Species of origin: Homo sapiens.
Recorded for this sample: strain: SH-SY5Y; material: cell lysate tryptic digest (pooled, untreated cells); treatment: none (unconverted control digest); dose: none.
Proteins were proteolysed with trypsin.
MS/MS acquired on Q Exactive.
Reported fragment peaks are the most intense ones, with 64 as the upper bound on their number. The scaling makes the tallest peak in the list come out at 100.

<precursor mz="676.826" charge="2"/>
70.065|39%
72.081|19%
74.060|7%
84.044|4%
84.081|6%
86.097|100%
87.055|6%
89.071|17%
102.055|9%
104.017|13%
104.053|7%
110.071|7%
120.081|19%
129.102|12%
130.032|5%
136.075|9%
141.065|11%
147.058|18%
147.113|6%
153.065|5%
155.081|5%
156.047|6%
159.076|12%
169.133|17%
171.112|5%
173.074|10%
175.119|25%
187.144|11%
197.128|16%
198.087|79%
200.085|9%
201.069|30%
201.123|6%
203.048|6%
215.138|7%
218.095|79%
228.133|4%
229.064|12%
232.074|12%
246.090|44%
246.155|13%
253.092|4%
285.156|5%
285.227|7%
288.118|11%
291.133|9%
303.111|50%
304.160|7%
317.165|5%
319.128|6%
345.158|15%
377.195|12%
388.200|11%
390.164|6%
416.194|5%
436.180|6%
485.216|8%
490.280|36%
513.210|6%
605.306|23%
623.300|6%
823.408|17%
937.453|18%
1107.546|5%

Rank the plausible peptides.
AC[Propionamide]GLNFADLMAR
Assignment confidence: 99%

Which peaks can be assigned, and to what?
86.097 immonium L/I; 218.095 a2+; 303.111 b3+; 246.090 b2+; 490.280 y4+; 175.119 y1+; 605.306 y5+; 120.081 immonium F; 937.453 y8+; 823.408 y7+; 345.158 internal-C[Propionamide]GL; 246.155 y2+; 232.074 internal-C[Propionamide]G; 377.195 y3+; 388.200 a4+; 104.053 immonium M; 87.055 immonium N; 513.210 b5-NH3+; 285.156 internal-GLN; 171.112 internal-GL; 416.194 b4+; 228.133 internal-LN

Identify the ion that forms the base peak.
Identity of m/z 86.097: immonium L/I - the immonium ion of leucine or isoleucine.

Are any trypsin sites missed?
Zero missed sites.